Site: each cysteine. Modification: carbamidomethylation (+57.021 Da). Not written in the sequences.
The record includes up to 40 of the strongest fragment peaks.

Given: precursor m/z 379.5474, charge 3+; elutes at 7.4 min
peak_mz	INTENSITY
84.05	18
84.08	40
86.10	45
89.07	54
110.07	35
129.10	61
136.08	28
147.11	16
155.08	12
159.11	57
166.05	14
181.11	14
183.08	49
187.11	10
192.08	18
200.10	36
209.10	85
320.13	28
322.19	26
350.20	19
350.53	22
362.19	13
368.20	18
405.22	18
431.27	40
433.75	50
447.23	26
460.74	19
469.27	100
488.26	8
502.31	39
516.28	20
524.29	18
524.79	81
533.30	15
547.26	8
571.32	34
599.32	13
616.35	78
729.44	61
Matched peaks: {"147.11": "y1 +K", "431.27": "y4 +GAR", "502.31": "y5 +A", "616.35": "y6 +N", "729.44": "y7 +I", "433.75": "y8(2+) +H", "469.27": "y9(2+) +A", "533.30": "y10(2+) +Q", "200.10": "b2 +AQ", "129.10": "y1-18", "599.32": "y6-17", "524.79": "y10-17(2+)", "183.08": "b2-17", "181.11": "int AH-28", "209.10": "int AH", "322.19": "int AHI", "84.05": "Imm-Q-17", "84.08": "Imm-K-17", "86.10": "Imm-L/I", "110.07": "Imm-H"}
Leading candidate: AQAHINAGARK, 0.99
Elemental formula: C47H81N19O14
Precursor error: -0.6 ppm
Explained intensity: 67%
Cleavages seen: 8 of 10
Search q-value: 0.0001

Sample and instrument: Digested with trypsin.